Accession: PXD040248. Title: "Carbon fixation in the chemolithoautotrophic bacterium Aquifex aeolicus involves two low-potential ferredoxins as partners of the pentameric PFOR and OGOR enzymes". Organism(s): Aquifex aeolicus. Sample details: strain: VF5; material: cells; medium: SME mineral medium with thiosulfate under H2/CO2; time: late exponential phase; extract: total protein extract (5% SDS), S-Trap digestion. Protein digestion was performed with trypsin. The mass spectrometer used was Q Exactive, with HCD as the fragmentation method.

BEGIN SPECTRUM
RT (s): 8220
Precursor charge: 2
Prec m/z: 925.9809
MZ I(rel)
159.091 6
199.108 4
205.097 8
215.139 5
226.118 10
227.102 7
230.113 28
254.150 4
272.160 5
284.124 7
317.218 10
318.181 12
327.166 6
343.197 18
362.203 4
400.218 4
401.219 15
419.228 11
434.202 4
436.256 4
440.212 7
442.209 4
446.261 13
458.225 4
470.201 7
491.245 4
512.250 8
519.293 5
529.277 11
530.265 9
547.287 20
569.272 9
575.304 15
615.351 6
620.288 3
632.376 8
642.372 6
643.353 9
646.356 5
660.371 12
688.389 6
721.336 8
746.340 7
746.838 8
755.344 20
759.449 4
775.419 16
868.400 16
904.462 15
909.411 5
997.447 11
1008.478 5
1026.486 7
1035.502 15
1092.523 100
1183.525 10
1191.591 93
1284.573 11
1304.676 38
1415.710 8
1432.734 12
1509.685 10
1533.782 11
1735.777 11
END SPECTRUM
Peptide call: FGITQIVGMESIEEGIK (secure)
Mods: none; Elemental formula: C82H135N19O27S; Matched intensity: 67%; Cleavages seen: 13 of 16; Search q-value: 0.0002; Protein's organism: Aquifex aeolicus; Neutral mass: 1849.947 Da; Specificity: one end was not made by the enzyme
Peak labels:
205.097 b(2)
215.139 int(IT)
230.113 int(TQ)
254.150 int(GIT-H2O)
272.160 int(GIT)
317.218 y(3)
318.181 b(3)
343.197 int(ITQ)
400.218 int(GITQ)
401.219 b(4)-H2O
419.228 b(4)
446.261 y(4)
519.293 a(5)
529.277 b(5)-H2O
530.265 b(5)-NH3
547.287 b(5)
575.304 y(5)
632.376 a(6)
660.371 b(6)
688.389 y(6)
775.419 y(7)
904.462 y(8)
1035.502 y(9)
1092.523 y(10)
1191.591 y(11)
1304.676 y(12)
1415.710 y(13)-NH3
1432.734 y(13)
1533.782 y(14)